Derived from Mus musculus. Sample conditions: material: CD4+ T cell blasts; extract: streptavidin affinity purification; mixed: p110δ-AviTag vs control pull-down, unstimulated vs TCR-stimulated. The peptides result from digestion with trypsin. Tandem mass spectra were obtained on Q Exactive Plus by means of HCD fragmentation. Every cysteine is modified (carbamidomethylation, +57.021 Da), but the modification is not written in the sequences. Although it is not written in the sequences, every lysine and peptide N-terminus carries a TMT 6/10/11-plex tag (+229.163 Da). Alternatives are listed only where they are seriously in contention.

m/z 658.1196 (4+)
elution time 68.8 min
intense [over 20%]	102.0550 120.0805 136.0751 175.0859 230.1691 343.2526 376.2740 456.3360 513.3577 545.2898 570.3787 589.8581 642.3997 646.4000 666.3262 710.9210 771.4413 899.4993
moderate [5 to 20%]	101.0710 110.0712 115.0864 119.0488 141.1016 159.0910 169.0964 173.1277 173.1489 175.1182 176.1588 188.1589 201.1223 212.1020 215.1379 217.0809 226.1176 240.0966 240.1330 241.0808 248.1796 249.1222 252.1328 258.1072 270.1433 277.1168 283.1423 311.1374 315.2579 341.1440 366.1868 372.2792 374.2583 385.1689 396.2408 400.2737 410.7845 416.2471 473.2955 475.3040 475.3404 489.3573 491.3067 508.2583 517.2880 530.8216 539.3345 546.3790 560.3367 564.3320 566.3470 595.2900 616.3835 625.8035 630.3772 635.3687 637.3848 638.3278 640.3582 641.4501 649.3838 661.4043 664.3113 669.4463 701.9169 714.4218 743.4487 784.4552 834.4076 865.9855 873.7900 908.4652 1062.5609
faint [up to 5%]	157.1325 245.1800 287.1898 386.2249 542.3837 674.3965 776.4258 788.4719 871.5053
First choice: GILEEQYFELTQESKK - 99%
Modifications: only the fixed ones; Precursor error: -4.8 ppm; Cleavages seen: 15 of 15; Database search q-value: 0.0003; Source protein: Rho-associated protein kinase 1 (Rock1, P70335); Location: 907-922
Annotation: 101.0710 -> imm Q | 102.0550 -> imm E | 120.0805 -> imm F | 136.0751 -> imm Y | 230.1691 -> whole tag | 245.1800 -> y2+++ | 287.1898 -> b1 | 372.2792 -> a2 | 376.2740 -> y1 | 400.2737 -> b2 | 410.7845 -> y3++ | 475.3040 -> y4++ | 513.3577 -> b3 | 530.8216 -> y5-NH3++ | 539.3345 -> y5++ | 589.8581 -> y6++ | 642.3997 -> b4 | 646.4000 -> y7++ | 701.9169 -> y8-H2O++ | 710.9210 -> y8++ | 743.4487 -> a5 | 771.4413 -> b5 | 784.4552 -> y9++ | 865.9855 -> y10++ | 871.5053 -> a6 | 899.4993 -> b6 | 1062.5609 -> b7